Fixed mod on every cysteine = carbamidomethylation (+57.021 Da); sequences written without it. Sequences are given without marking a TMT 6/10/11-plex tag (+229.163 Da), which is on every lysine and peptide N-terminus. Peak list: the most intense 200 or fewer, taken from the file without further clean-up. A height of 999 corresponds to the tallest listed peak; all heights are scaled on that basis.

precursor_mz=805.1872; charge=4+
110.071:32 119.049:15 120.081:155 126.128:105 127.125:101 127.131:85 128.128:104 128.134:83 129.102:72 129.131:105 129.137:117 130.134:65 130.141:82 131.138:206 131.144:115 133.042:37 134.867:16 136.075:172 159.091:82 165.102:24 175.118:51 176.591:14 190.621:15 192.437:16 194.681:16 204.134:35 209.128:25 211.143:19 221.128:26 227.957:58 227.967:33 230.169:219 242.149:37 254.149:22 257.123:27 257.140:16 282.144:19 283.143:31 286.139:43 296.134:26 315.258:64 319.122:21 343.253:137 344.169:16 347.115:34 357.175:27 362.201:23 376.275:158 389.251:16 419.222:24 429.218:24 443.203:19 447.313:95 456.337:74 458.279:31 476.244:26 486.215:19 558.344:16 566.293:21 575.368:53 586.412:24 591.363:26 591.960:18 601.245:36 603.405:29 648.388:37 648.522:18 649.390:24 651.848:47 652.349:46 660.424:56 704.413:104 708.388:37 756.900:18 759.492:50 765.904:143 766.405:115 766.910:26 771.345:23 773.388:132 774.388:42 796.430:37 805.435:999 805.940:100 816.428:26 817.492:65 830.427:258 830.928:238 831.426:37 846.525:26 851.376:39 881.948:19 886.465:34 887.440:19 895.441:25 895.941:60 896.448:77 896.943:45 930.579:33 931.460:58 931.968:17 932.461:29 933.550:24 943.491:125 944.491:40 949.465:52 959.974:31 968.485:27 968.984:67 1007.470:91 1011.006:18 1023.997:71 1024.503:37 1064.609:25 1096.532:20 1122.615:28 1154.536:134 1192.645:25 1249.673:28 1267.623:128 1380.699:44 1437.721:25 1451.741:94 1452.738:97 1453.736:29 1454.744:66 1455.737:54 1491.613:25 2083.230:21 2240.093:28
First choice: AKEQEEELDEMAGQIQLLEQAK (confidence 99%)
PTMs: only the fixed ones; Calculated monoisotopic mass: 3216.7156 Da; Explained intensity: 41%; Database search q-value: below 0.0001; Source protein: Myosin heavy chain-like, isoform B (Mhcl, Q8INC3); Protein's organism: Drosophila melanogaster
Marked peaks: 126.13 [reporter ion]; 127.13 [reporter ion]; 127.13 [reporter ion]; 128.13 [reporter ion]; 128.13 [reporter ion]; 129.13 [reporter ion]; 129.14 [reporter ion]; 130.13 [reporter ion]; 130.14 [reporter ion]; 131.14 [reporter ion]; 131.14 [reporter ion]; 230.17 [cleaved tag]; 257.12 [internal AGQ]; 376.28 [y1]; 447.31 [y2]; 458.28 [b4^2+]; 558.34 [y3-NH3]; 575.37 [y3]; 651.85 [b7^2+]; 652.35 [b7^2+ isotope]; 704.41 [y4]; 708.39 [b8^2+]; 756.90 [b9-H2O^2+]; 765.90 [b9^2+]; 766.41 [b9^2+ isotope]; 766.91 [b9^2+ 2nd isotope]; 817.49 [y5]; 830.43 [b10^2+]; 830.93 [b10^2+ isotope]; 831.43 [b10^2+ 2nd isotope]; 887.44 [b11-NH3^2+]; 895.94 [b11^2+]; 896.45 [b11^2+ isotope]; 896.94 [b11^2+ 2nd isotope]; 930.58 [y6]; 931.46 [b12^2+]; 931.97 [b12^2+ isotope]; 959.97 [b13^2+]; 1024.00 [b14^2+]; 1024.50 [b14^2+ isotope]

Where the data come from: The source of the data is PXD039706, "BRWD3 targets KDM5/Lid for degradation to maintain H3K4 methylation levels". The sample was taken from Drosophila melanogaster. The study asks how the Cul4-DDB1 substrate receptor BRWD3 controls H3K4 methylation in Drosophila. Anti-HA immunoprecipitates from embryos expressing BRWD3-HA and from Oregon-R control embryos (three biological replicates each) were TMT-labelled, pooled and analysed together to find BRWD3 interactors. Sample details: material: embryos; time: 18-24 h after egg laying; extract: anti-HA immunoprecipitation; mixed conditions: BRWD3-HA IP and Oregon-R control IP, 3 replicates each. Proteins were cut into peptides with trypsin. Measured on Orbitrap Fusion (HCD).